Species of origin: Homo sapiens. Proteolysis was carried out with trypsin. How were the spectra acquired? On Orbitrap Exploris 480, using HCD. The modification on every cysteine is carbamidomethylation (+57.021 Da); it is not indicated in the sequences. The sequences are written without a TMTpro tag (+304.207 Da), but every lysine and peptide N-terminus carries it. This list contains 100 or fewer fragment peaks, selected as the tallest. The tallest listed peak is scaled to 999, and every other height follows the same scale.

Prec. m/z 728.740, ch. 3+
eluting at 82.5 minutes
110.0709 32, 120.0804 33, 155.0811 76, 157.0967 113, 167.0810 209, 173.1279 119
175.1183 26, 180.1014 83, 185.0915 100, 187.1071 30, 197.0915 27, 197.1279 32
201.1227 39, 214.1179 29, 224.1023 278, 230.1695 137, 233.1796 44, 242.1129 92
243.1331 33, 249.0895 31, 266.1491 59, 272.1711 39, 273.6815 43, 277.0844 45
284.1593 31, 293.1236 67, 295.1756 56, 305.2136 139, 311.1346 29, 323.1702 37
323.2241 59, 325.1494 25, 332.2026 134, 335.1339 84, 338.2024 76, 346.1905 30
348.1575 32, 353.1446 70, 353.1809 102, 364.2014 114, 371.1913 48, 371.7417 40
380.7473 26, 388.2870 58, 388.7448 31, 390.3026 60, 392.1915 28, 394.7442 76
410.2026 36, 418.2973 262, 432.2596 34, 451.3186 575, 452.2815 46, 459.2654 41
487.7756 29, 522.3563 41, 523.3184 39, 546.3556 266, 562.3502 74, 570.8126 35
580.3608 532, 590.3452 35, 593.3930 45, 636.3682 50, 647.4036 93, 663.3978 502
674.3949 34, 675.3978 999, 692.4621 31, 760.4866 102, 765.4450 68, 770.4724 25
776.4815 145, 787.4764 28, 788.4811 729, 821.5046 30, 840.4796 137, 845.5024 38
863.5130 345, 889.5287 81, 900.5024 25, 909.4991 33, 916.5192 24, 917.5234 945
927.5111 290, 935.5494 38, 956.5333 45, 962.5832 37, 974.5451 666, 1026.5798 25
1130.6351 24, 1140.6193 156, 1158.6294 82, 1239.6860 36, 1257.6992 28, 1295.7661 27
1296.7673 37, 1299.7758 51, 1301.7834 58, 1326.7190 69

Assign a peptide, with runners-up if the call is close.
LQEIEGPSVSIM[+15.9949]EK, 99%

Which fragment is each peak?
155.0811 internal-GP | 157.0967 internal-PS-CO | 167.0810 internal-PS-H2O | 173.1279 internal-SI-CO | 185.0915 internal-PS | 187.1071 internal-SV | 201.1227 internal-SI | 224.1023 internal-GPS-H2O | 242.1129 internal-GPS | 243.1331 internal-EI | 249.0895 internal-M[+15.9949]E-CO | 266.1491 internal-PSV-H2O | 277.0844 internal-M[+15.9949]E | 284.1593 internal-PSV | 305.2136 whole tag | 332.2026 y3-CH4SO++ | 348.1575 internal-SIM[+15.9949] | 353.1809 internal-QEI-H2O | 364.2014 y3++ | 371.1913 internal-QEI | 390.3026 a1 | 418.2973 b1 | 451.3186 y1 | 546.3556 b2 | 562.3502 y2-H2O | 580.3608 y2 | 647.4036 a3 | 663.3978 y3-CH4SO | 675.3978 b3 | 760.4866 a4 | 770.4724 b4-H2O | 776.4815 y4-CH4SO | 788.4811 b4 | 840.4796 y4 | 863.5130 y5-CH4SO | 889.5287 a5 | 900.5024 b5-NH3 | 909.4991 y5-H2O | 917.5234 b5 | 927.5111 y5 | 956.5333 b6-H2O | 962.5832 y6-CH4SO | 974.5451 b6 | 1026.5798 y6 | 1130.6351 a8 | 1140.6193 b8-H2O | 1158.6294 b8 | 1239.6860 b9-H2O | 1257.6992 b9 | 1326.7190 b10-H2O

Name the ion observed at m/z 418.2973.
The annotation at m/z 418.2973 is b1, which stands for the first residue (L), charge 1+.

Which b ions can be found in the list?
b1, b2, b3, b4, b5, b6, b8 and b9.